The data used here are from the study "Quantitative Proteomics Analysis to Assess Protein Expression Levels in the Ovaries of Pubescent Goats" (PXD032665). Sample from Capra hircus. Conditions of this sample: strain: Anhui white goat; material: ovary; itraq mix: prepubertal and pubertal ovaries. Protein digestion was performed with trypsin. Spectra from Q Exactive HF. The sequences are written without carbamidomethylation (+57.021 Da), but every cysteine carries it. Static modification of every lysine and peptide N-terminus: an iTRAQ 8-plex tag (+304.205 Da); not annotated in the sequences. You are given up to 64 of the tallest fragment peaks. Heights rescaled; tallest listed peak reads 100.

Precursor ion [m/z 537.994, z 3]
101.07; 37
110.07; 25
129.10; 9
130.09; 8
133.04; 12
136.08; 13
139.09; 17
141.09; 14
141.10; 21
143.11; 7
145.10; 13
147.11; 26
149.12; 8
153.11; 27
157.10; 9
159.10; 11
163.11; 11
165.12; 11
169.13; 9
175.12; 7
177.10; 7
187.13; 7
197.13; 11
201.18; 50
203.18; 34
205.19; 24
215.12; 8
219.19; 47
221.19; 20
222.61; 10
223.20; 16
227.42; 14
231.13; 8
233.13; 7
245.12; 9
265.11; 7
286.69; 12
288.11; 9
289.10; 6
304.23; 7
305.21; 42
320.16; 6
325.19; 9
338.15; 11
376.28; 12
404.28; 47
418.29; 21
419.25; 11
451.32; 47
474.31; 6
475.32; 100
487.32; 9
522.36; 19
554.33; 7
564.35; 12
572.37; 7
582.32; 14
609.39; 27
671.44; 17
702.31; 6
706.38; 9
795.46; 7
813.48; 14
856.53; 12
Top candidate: VAPVQGFSAK
Confidence: 0.99
Elemental formula: C60[13C]14H122N18[15N]2O19
Bonds covered: 9 of 9
Protein's organism: Capra hircus
Residues whose order the peaks leave open: none
Peak assignments:
101.07; 37 imm Q
110.07; 25 none
129.10; 9 none
130.09; 8 none
133.04; 12 none
136.08; 13 none
139.09; 17 none
141.09; 14 none
141.10; 21 none
143.11; 7 none
145.10; 13 none
147.11; 26 none
149.12; 8 none
153.11; 27 none
157.10; 9 none
159.10; 11 none
163.11; 11 none
165.12; 11 none
169.13; 9 none
175.12; 7 none
177.10; 7 none
187.13; 7 none
197.13; 11 none
201.18; 50 none
203.18; 34 none
205.19; 24 none
215.12; 8 none
219.19; 47 none
221.19; 20 none
222.61; 10 none
223.20; 16 none
227.42; 14 none
231.13; 8 none
233.13; 7 none
245.12; 9 none
265.11; 7 none
286.69; 12 none
288.11; 9 none
289.10; 6 none
304.23; 7 none
305.21; 42 intact tag
320.16; 6 none
325.19; 9 int(PVQ)
338.15; 11 none
376.28; 12 a1
404.28; 47 b1
418.29; 21 none
419.25; 11 none
451.32; 47 y1
474.31; 6 none
475.32; 100 b2
487.32; 9 none
522.36; 19 y2
554.33; 7 none
564.35; 12 none
572.37; 7 b3
582.32; 14 none
609.39; 27 y3
671.44; 17 b4
702.31; 6 none
706.38; 9 none
795.46; 7 y5-H2O
813.48; 14 y5
856.53; 12 b6